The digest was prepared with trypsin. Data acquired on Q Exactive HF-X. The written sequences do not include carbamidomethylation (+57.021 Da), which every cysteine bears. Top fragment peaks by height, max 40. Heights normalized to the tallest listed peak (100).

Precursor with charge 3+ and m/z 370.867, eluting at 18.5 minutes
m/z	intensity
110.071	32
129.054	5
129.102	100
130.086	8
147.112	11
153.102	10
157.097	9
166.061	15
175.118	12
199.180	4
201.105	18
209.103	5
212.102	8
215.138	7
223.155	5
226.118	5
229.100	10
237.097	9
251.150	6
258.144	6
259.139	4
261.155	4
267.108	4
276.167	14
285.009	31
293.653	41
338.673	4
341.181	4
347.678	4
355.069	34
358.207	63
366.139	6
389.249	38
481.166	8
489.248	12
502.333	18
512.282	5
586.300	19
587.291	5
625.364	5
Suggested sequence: (+27.99)-HAEDKLITR
Certainty: medium, 80%
Next best: n/a
Observed mass: 1109.579 Da
Fragment annotation: 175.118 [y1 +R], 276.167 [y2 +T], 389.249 [y3 +I], 502.333 [y4 +L], 166.061 [b1 +(+27.99)-H], 237.097 [b2 +A], 366.139 [b3 +E], 481.166 [b4 +D], 259.139 [y2-17], 209.103 [a2], 110.071 [H immonium]